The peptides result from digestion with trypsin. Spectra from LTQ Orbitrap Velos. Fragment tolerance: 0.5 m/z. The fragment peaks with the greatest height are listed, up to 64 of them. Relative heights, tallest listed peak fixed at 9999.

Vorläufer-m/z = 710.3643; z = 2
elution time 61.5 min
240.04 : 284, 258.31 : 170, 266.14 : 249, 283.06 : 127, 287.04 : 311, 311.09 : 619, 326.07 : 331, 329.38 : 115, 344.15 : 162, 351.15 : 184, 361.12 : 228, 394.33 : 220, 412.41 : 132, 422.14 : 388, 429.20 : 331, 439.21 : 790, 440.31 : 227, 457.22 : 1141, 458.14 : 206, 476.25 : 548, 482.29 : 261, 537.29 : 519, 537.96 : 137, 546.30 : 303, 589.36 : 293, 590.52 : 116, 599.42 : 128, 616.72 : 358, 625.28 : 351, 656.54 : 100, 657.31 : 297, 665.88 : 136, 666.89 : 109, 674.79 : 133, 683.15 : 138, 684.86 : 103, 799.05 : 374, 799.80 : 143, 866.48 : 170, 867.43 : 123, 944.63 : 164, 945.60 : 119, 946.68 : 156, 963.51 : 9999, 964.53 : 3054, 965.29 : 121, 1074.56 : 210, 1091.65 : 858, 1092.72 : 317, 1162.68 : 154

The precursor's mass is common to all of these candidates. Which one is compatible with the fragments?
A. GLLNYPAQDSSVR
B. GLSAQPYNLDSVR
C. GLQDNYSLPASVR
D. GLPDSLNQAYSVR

GLSAQPYNLDSVR (B).

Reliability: 0.99
Assigned peaks:
mz,ion
240.04,b3-H2O
311.09,b4-H2O
361.12,y3
429.20,a5
439.21,b5-H2O
457.22,b5
458.14,b5 13C
476.25,y4
482.29,y8²⁺
537.29,b6-NH3
546.30,y9²⁺
589.36,y5
590.52,y5 13C
625.28,y11²⁺
963.51,y8
964.53,y8 13C
1074.56,y9-NH3
1091.65,y9
1092.72,y9 13C